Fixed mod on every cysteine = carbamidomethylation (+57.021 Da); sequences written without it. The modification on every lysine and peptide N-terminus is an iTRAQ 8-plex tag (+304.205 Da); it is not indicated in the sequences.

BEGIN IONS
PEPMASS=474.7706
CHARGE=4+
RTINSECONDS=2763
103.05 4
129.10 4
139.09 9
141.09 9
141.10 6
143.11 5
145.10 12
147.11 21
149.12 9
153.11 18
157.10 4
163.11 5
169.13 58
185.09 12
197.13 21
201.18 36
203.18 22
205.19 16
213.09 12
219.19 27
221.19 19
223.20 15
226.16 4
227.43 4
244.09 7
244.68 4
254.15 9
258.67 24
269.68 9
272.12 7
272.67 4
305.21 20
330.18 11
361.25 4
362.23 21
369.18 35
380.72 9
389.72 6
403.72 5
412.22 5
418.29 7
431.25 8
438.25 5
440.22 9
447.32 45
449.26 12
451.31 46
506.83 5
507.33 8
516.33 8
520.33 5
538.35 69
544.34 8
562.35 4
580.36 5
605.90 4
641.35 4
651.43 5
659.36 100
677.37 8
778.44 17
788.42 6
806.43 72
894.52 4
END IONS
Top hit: not identified
Measured neutral mass: 1895.053 Da

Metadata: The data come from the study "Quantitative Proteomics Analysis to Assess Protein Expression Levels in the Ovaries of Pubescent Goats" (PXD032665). The sample was obtained from Capra hircus. Sample conditions: strain: Anhui white goat; material: ovary; itraq mix: prepubertal and pubertal ovaries. Peptides were generated by digestion with trypsin. Instrument | Q Exactive HF.